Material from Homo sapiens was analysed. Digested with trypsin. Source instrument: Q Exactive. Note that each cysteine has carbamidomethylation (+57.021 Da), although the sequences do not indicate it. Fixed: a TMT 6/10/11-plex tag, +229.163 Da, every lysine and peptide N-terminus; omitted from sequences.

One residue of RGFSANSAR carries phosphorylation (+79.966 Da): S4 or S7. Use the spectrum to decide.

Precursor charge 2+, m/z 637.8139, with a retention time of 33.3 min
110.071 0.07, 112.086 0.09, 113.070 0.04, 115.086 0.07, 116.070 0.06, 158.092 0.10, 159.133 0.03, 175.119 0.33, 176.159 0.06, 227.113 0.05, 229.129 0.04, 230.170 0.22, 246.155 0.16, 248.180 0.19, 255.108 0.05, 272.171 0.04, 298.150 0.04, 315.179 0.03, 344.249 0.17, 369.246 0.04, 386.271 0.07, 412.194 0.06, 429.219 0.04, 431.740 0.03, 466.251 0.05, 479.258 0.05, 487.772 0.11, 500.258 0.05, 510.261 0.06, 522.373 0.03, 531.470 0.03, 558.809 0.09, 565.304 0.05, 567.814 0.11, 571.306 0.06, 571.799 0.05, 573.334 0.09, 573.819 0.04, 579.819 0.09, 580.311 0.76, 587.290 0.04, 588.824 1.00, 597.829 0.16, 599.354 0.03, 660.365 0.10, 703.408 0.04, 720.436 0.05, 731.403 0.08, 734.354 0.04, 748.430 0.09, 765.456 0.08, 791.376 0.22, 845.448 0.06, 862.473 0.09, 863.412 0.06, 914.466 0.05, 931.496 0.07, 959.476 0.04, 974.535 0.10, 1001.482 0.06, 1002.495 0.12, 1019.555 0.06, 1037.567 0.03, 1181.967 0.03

Localized to S7: RGFSANS(ph)AR. Localization to S7 is in line with b6^2 at 431.740, b5 at 748.430 and b6 at 862.473; localization to S4 is not.

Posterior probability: 99%
Peak annotations: 175.119 (y1 +R) | 246.155 (y2 +A) | 386.271 (b1 +R) | 748.430 (b5) | 862.473 (b6 +N) | 431.740 (b6^2) | 158.092 (y1-17) | 229.129 (y2-17) | 315.179 (y3-98) | 429.219 (y4-98) | 500.258 (y5-98) | 587.290 (y6-98) | 734.354 (y7-98) | 791.376 (y8-98) | 573.334 (b3-17) | 660.365 (b4-17) | 731.403 (b5-17) | 845.448 (b6-17) | 931.496 (b7-98) | 466.251 (b7-98^2) | 720.436 (a5) | 588.824 (precursor-98^2) | 112.086 (immonium R-17) | 230.170 (whole tag)